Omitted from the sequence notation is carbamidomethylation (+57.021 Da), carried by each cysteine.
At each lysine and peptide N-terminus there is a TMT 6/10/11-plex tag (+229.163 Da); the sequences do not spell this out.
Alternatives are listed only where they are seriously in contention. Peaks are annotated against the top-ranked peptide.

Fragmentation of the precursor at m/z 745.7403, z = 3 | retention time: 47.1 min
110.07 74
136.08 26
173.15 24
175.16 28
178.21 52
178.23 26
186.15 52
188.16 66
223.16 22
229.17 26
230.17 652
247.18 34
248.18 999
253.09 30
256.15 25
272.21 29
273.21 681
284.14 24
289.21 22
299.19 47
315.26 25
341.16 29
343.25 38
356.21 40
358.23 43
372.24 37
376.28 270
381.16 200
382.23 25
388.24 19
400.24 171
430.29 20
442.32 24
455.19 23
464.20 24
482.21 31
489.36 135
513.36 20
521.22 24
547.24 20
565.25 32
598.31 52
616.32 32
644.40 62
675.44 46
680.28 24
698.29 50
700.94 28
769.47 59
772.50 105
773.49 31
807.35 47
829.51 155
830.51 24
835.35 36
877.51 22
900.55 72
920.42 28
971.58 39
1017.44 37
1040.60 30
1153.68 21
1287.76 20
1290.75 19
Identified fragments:
376.28	y1 +K
489.36	y2 +L
358.23	b1 +Q
230.17	whole tag
Likeliest peptide: QM(+15.99)LTESM(+15.99)LEPVPELK
Probability: 65%

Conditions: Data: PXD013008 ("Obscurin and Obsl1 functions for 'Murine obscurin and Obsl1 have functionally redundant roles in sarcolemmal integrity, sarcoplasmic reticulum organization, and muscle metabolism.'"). The biological material was derived from Mus musculus. The sample: run type: fraction series; material: soleus muscle. Digestion: trypsin. Instrument: LTQ Orbitrap Elite; fragmentation: HCD.